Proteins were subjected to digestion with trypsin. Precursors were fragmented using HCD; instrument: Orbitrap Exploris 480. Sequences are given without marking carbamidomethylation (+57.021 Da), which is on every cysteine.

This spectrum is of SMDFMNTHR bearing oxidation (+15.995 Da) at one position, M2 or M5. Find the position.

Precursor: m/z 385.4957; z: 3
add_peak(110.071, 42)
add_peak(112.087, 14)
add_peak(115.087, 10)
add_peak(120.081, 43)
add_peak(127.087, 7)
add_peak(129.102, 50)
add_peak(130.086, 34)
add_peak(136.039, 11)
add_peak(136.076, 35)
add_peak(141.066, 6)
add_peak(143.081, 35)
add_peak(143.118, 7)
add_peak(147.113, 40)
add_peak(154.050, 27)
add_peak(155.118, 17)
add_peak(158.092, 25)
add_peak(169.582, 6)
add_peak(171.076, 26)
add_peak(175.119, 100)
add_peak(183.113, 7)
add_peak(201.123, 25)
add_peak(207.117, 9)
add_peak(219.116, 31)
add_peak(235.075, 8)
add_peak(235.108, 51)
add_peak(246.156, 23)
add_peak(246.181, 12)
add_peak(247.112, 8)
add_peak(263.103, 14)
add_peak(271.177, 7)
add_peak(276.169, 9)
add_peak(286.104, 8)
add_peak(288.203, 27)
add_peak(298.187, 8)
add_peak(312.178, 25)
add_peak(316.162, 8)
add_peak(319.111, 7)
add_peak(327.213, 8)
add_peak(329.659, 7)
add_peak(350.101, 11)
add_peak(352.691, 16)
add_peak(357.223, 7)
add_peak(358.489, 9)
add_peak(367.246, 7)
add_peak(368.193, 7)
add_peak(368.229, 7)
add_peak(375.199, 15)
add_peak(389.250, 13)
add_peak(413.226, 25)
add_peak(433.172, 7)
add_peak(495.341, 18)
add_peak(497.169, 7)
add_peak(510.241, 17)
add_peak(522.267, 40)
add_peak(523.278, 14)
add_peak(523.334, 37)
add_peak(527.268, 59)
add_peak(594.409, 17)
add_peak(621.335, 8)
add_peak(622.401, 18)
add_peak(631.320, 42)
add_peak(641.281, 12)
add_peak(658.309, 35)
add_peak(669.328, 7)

The modified site is M2, giving SM[Oxidation]DFMNTHR. When tested against b2 at 235.075, b3 at 350.101 and y5 at 658.309, the placement at M2 holds and the placement at M5 does not.

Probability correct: 0.99
Ions assigned:
175.119: y1
312.178: y2
413.226: y3
207.117: y3^2+
527.268: y4
658.309: y5
329.659: y5^2+
235.075: b2
350.101: b3
497.169: b4
158.092: y1-NH3
510.241: y4-NH3
641.281: y5-NH3
171.076: b2-CH4SO
286.104: b3-CH4SO
433.172: b4-CH4SO
110.071: immonium H
112.087: immonium R-NH3
120.081: immonium F